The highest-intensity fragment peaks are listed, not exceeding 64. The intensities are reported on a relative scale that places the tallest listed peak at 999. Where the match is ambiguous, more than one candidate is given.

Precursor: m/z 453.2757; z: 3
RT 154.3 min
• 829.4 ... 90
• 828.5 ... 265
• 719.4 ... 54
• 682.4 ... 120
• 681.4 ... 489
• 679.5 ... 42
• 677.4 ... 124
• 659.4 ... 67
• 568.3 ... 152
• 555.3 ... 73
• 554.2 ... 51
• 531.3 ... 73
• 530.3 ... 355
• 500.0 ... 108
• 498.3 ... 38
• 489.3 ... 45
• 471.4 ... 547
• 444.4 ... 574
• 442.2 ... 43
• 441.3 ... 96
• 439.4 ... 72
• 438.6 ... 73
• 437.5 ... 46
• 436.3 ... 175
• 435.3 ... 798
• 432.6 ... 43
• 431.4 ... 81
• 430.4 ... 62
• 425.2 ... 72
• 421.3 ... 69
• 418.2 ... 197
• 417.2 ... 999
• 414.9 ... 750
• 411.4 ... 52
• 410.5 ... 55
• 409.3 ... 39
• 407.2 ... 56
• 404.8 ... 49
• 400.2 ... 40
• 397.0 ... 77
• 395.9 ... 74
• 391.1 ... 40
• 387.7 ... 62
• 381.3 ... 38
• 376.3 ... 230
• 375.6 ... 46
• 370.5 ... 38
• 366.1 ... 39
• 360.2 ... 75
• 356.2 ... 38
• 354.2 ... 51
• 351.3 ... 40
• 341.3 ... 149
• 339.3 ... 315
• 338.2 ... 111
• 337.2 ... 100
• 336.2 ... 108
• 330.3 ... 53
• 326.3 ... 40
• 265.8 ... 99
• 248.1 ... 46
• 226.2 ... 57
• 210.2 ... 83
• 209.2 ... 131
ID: [+229.1629]-VAPALFIGNAR (99%)
Calculated mass: 1356.8081 Da
Error: -2.1 ppm
Intensity explained: 56%
Bond coverage: 6 of 10
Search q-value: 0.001
Protein: Dual specificity phosphatase 28 (Dusp28, Q8BTR5)
Position in protein: 14-24
Residues the ladder does not order: V1-P3, N9-R11
Assigned peaks:
• 829.4 ... 90 (b6 iso1)
• 828.5 ... 265 (b6)
• 719.4 ... 54 (?)
• 682.4 ... 120 (b5 iso1)
• 681.4 ... 489 (b5)
• 679.5 ... 42 (?)
• 677.4 ... 124 (y6)
• 659.4 ... 67 (?)
• 568.3 ... 152 (b4)
• 555.3 ... 73 (?)
• 554.2 ... 51 (?)
• 531.3 ... 73 (y5 iso1)
• 530.3 ... 355 (y5)
• 500.0 ... 108 (b8²⁺)
• 498.3 ... 38 (?)
• 489.3 ... 45 (?)
• 471.4 ... 547 (b7²⁺)
• 444.4 ... 574 (?)
• 442.2 ... 43 (?)
• 441.3 ... 96 (?)
• 439.4 ... 72 (?)
• 438.6 ... 73 (?)
• 437.5 ... 46 (?)
• 436.3 ... 175 (?)
• 435.3 ... 798 (?)
• 432.6 ... 43 (?)
• 431.4 ... 81 (y8²⁺)
• 430.4 ... 62 (?)
• 425.2 ... 72 (?)
• 421.3 ... 69 (?)
• 418.2 ... 197 (y4 iso1)
• 417.2 ... 999 (y4)
• 414.9 ... 750 (b6²⁺)
• 411.4 ... 52 (?)
• 410.5 ... 55 (?)
• 409.3 ... 39 (?)
• 407.2 ... 56 (?)
• 404.8 ... 49 (?)
• 400.2 ... 40 (?)
• 397.0 ... 77 (?)
• 395.9 ... 74 (y7²⁺)
• 391.1 ... 40 (?)
• 387.7 ... 62 (?)
• 381.3 ... 38 (?)
• 376.3 ... 230 (?)
• 375.6 ... 46 (?)
• 370.5 ... 38 (?)
• 366.1 ... 39 (?)
• 360.2 ... 75 (y3)
• 356.2 ... 38 (?)
• 354.2 ... 51 (?)
• 351.3 ... 40 (?)
• 341.3 ... 149 (b5²⁺)
• 339.3 ... 315 (y6²⁺)
• 338.2 ... 111 (?)
• 337.2 ... 100 (?)
• 336.2 ... 108 (?)
• 330.3 ... 53 (?)
• 326.3 ... 40 (?)
• 265.8 ... 99 (y5²⁺)
• 248.1 ... 46 (?)
• 226.2 ... 57 (?)
• 210.2 ... 83 (?)
• 209.2 ... 131 (y4²⁺)

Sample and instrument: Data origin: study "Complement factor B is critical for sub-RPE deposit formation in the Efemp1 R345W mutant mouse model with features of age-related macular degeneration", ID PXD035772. The sample material stems from Mus musculus. The study tests whether alternative complement pathway factor B (Cfb) is needed for sub-RPE deposit formation in Efemp1 R345W knock-in mice, a model with features of age-related macular degeneration. Eye proteomes from aged mice of different genotypes were compared by TMT11 multiplexed quantitative proteomics. All runs are fractions of one pooled labelled sample. The digestion used trypsin. Acquired on Orbitrap Fusion Lumos with CID. Expect fragment mass errors of up to 0.5 m/z.